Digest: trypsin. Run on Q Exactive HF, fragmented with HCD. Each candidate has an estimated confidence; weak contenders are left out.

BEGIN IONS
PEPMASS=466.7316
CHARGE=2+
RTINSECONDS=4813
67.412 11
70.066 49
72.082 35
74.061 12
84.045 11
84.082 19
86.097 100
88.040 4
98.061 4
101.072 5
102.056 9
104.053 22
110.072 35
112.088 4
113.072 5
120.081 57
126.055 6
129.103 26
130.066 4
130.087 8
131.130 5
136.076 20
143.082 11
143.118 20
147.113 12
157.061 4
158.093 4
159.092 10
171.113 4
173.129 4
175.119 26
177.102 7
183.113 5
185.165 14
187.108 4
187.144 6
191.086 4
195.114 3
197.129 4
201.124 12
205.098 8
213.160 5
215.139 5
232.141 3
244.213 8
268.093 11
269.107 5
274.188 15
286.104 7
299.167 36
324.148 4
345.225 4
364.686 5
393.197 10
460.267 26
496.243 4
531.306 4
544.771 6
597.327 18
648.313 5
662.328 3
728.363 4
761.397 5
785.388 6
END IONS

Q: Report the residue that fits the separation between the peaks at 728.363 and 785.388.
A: Spacing 57.025 -> glycine (G), residue mass 57.021.

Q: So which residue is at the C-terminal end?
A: That is arginine (R).

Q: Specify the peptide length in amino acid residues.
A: The peptide is 7 residues long.

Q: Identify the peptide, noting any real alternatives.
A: {"FGMHWVR": "firm"}

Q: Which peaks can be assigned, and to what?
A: 72.082 (V immonium); 104.053 (M immonium); 110.072 (H immonium); 112.088 (R-NH3 immonium); 120.081 (F immonium); 158.093 (y1-NH3); 159.092 (W immonium); 175.119 (y1); 177.102 (a2); 205.098 (b2); 269.107 (internal MH); 274.188 (y2); 299.167 (y4++); 324.148 (internal HW); 364.686 (y5++); 393.197 (y6++); 460.267 (y3); 597.327 (y4); 728.363 (y5); 785.388 (y6)